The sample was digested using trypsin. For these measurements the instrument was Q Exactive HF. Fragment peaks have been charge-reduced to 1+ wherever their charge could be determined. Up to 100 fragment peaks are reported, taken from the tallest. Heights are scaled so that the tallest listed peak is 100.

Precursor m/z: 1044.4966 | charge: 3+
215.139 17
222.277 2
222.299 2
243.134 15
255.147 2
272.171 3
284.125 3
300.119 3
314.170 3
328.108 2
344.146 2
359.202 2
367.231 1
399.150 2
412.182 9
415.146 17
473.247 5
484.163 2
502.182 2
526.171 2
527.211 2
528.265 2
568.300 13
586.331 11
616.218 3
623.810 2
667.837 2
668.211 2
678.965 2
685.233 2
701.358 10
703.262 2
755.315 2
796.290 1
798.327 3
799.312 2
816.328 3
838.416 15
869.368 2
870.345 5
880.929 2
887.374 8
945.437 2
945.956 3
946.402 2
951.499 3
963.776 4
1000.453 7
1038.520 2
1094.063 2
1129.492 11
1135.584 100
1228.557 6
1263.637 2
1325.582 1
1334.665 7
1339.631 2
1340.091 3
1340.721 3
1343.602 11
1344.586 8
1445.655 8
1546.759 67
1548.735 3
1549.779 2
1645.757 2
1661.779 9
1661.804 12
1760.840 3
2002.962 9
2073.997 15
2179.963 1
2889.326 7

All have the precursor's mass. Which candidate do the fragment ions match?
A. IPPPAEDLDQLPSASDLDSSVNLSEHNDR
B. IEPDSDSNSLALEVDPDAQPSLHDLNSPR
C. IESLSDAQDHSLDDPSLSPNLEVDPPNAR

Candidate B, IEPDSDSNSLALEVDPDAQPSLHDLNSPR. b and y ions matched in the spectrum: 0 for A, 24 for B and 2 for C.

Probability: 99%
Annotation: 215.139 a2 | 243.134 b2 | 255.147 y2-NH3 | 272.171 y2 | 284.125 PDA internal | 300.119 PDS internal | 314.170 ALE internal | 344.146 EVD internal | 359.202 y3 | 399.150 DPDA internal | 412.182 PDAQ internal | 415.146 PDSD internal | 473.247 y4 | 568.300 y10++ | 586.331 y5 | 616.218 PDSDSN internal | 623.810 y11-NH3++ | 667.837 y12++ | 701.358 y6 | 838.416 y7 | 880.929 y16++ | 945.437 y17++ | 951.499 y8 | 1038.520 y9 | 1094.063 y20++ | 1129.492 b11 | 1135.584 y10 | 1263.637 y11 | 1334.665 y12 | 1546.759 y14 | 1661.779 y15 | 1760.840 y16 | 2002.962 y18 | 2073.997 y19 | 2889.326 y27